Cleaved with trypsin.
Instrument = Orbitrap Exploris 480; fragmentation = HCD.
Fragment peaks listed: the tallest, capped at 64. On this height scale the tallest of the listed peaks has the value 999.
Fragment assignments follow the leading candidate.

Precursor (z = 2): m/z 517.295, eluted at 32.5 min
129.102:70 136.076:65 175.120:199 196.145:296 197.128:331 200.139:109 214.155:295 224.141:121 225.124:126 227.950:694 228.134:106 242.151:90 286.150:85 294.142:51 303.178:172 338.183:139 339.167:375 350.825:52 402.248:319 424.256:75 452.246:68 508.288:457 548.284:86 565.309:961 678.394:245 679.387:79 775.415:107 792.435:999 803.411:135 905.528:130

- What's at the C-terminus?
  The residue is arginine (R).

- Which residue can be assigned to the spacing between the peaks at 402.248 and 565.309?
  Gap: 163.061 | Match: tyrosine (Y) | Residue mass: 163.063

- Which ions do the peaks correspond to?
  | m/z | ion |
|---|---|
| 175.12 | y1 |
| 303.18 | y2 |
| 402.25 | y3 |
| 565.31 | y4 |
| 678.39 | y5 |
| 792.44 | y6 |
| 905.53 | y7 |
| 242.15 | b2 |
| 286.15 | y2-17 |
| 548.28 | y4-17 |
| 775.42 | y6-17 |
| 224.14 | b2-18 |
| 225.12 | b2-17 |
| 338.18 | b3-18 |
| 339.17 | b3-17 |
| 452.25 | b4-17 |
| 214.16 | a2 |
| 508.29 | p-18^2+ |
| 200.14 | internal-LN-28 |
| 228.13 | internal-LN |
| 136.08 | Y immonium |

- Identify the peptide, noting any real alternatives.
  QLNIYVQR [near certain]

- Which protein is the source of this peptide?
  Alpha-1-antiproteinase S (LOC101717359, G5B496, Heterocephalus glaber), residues 177 to 184.

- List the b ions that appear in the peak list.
  b2.